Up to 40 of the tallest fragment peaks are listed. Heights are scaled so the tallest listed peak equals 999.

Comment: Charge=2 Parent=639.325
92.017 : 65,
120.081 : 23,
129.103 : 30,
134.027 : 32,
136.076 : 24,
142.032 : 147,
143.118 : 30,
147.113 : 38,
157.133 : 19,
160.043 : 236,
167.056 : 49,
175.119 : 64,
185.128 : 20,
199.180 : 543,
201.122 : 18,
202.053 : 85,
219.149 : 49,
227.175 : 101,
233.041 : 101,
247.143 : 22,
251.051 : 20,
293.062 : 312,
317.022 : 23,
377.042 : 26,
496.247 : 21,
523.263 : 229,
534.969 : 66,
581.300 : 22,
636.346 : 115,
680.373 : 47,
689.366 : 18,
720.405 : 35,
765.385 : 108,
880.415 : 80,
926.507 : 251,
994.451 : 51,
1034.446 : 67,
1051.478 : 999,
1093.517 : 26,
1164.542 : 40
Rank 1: LIGNDELGQYR
Reliability: 0.99
PTMs: none; Formula: C55H88N16O19; Monoisotopic mass: 1276.6412 Da; Share of listed intensity explained: 56%; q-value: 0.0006; From protein: Uncharacterized protein (SAMN05444388_101214, A0A1M5G1Z9); Species: Flavobacterium johnsoniae; Precursor neutral mass: 1276.635 Da; Order not shown by the fragments: G8-Y10
What each peak is:
92.017 : 65 (n/a),
120.081 : 23 (n/a),
129.103 : 30 (n/a),
134.027 : 32 (n/a),
136.076 : 24 (Imm-Y),
142.032 : 147 (n/a),
143.118 : 30 (n/a),
147.113 : 38 (n/a),
157.133 : 19 (n/a),
160.043 : 236 (n/a),
167.056 : 49 (n/a),
175.119 : 64 (y1),
185.128 : 20 (n/a),
199.180 : 543 (a2),
201.122 : 18 (n/a),
202.053 : 85 (n/a),
219.149 : 49 (n/a),
227.175 : 101 (b2),
233.041 : 101 (n/a),
247.143 : 22 (n/a),
251.051 : 20 (n/a),
293.062 : 312 (n/a),
317.022 : 23 (n/a),
377.042 : 26 (n/a),
496.247 : 21 (n/a),
523.263 : 229 (y4),
534.969 : 66 (n/a),
581.300 : 22 (n/a),
636.346 : 115 (y5),
680.373 : 47 (n/a),
689.366 : 18 (n/a),
720.405 : 35 (n/a),
765.385 : 108 (y6),
880.415 : 80 (y7),
926.507 : 251 (n/a),
994.451 : 51 (y8),
1034.446 : 67 (y9-17),
1051.478 : 999 (y9),
1093.517 : 26 (n/a),
1164.542 : 40 (n/a)

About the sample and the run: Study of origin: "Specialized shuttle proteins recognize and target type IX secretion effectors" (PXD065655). The sample originates from Flavobacterium johnsoniae. The sample: strain: CJ1827 (streptomycin-resistant derivative of ATCC 17061); material: cell lysate; medium: Casitone Yeast Extract (CYE); extract: anti-GFP co-immunoprecipitation after DSSO cross-linking. The protease used was trypsin. Recorded on Q Exactive Plus. Processing: isotope clusters collapsed and converted to charge 1; other peaks left as measured.